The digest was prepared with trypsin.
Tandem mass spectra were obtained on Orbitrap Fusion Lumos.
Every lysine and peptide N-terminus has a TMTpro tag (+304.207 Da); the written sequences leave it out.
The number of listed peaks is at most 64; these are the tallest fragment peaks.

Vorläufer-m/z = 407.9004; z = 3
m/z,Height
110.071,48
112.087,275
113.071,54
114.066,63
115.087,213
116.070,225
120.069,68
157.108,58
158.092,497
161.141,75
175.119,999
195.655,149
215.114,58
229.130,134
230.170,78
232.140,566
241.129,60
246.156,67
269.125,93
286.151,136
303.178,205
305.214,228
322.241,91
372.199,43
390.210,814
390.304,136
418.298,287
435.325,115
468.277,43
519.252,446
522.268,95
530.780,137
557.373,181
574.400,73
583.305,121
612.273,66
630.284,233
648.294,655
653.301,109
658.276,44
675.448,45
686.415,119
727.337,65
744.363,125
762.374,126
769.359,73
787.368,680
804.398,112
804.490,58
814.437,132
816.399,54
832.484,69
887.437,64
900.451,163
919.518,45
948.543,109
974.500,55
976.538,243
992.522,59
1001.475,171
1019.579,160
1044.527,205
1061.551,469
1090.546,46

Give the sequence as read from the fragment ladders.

At charge 3+, a precursor m/z of 407.9004 gives a neutral mass of 1220.679 Da.

Start at 19.018 (water plus a proton) and follow the y series from the C-terminus:
y1 175.119: +156.101 = R
y2 246.156: +71.037 = A
y3 303.178: +57.022 = G
y4 390.210: +87.032 = S
y5 519.252: +129.042 = E
y6 648.294: +129.042 = E
y7 804.398: +156.104 = R
MH+ - last y ion: 417.29 = L/I with the terminal +304.21

b ladder from the N-terminus, baseline proton = 1.007:
b1 418.298: +417.291 = L/I with the terminal +304.21
b2 574.400: +156.102 = R
b4 832.484: +258.084 = maybe E + E
b5 919.518: +87.034 = S
b6 976.538: +57.020 = G
Delta mass, final b ion to full peptide (MH+ minus water): 227.14 = possibly A + R, or L/I + N, or Q + V (order not shown)

We match the spectrum to IREESGAR, calculated mass 1220.680 Da. Caveat: nothing in these steps tells L from I.

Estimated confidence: 99%
Fragment matches: 175.119 = y1, 246.156 = y2, 303.178 = y3, 390.210 = y4, 519.252 = y5, 648.294 = y6, 804.398 = y7, 418.298 = b1, 574.400 = b2, 832.484 = b4, 919.518 = b5, 976.538 = b6, 157.108 = y1-H2O, 158.092 = y1-NH3, 229.130 = y2-NH3, 286.151 = y3-NH3, 372.199 = y4-H2O, 630.284 = y6-H2O, 787.368 = y7-NH3, 557.373 = b2-NH3, 686.415 = b3-NH3, 390.304 = a1, 675.448 = a3, 804.490 = a4, 948.543 = a6, 112.087 = immonium R-NH3, 305.214 = cleaved tag